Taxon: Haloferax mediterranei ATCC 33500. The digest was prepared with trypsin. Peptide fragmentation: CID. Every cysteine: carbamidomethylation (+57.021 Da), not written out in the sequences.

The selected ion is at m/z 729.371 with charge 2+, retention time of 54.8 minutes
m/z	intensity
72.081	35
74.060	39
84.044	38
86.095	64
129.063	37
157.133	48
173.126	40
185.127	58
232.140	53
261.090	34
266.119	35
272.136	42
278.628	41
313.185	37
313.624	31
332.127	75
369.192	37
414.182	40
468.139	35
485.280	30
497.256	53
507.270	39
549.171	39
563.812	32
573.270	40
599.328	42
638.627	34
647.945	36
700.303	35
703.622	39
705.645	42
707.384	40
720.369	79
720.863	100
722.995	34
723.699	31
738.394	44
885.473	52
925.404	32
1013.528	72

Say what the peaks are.
y2+ 232.140
y3+ 369.192
y4+ 497.256
y7+ 738.394
y8+ 885.473
y9+ 1013.528
y9++ 507.270
y10++ 563.812
y11++ 599.328
b2+ 261.090
b3+ 332.127
b5+ 573.270
precursor-H2O++ 720.369
precursor-NH3++ 720.863
int AL-CO 157.133
int AL 185.127
int ALQ 313.185
imm V 72.081
imm E-H2O 84.044
imm L/I 86.095

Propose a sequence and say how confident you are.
{"EMALQFAAVQHGR": 0.99}

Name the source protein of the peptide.
PacF protein (pacF, I3RB88), residues 27 to 39.

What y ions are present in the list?
y2, y3, y4, y7, y8, y9, y10 and y11.